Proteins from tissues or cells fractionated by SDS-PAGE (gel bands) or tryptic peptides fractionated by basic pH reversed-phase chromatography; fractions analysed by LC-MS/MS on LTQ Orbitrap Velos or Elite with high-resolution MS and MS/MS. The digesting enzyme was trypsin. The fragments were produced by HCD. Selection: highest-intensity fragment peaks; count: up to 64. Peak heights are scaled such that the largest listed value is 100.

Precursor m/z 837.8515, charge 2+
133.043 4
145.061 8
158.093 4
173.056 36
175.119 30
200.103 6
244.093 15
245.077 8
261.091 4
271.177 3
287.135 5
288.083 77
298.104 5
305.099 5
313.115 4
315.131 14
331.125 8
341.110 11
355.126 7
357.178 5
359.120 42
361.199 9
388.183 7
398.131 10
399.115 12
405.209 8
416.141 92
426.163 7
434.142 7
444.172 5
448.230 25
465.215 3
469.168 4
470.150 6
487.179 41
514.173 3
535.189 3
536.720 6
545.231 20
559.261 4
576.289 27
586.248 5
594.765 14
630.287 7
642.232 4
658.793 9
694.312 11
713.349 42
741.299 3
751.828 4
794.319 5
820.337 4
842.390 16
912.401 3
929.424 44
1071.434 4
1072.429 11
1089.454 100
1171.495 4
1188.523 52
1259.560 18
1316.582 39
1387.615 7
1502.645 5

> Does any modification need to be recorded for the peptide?
Yes, it is modified: carbamylation on the N-terminus and carbamidomethylation on C7.

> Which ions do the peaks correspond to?
133.04 [Imm-C(cam)], 145.06 [a1], 158.09 [y1-NH3], 173.06 [b1], 175.12 [y1], 200.10 [int(AGA)], 244.09 [int(DAG)], 288.08 [b2], 315.13 [int(DAGA)], 331.13 [a3], 341.11 [b3-H2O], 359.12 [b3], 361.20 [y2], 398.13 [b4-H2O], 416.14 [b4], 448.23 [y3], 465.22 [y7^2], 469.17 [b5-H2O], 487.18 [b5], 514.17 [int(C[+57.0215]SEH)], 536.72 [y8-NH3^2], 545.23 [y8^2], 559.26 [y4-NH3], 576.29 [y4], 586.25 [b6], 594.77 [y9^2], 630.29 [y10^2], 658.79 [y11^2], 694.31 [y12^2], 713.35 [y5], 751.83 [y13^2], 842.39 [y6], 912.40 [y7-NH3], 929.42 [y7], 1071.43 [y8-H2O], 1072.43 [y8-NH3], 1089.45 [y8], 1171.50 [y9-NH3], 1188.52 [y9], 1259.56 [y10], 1316.58 [y11], 1387.62 [y12], 1502.65 [y13]

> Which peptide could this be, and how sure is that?
[+43.0058]-EDAGAVC[+57.0215]SEHQSWR
Estimated probability: 99%
Competing matches: -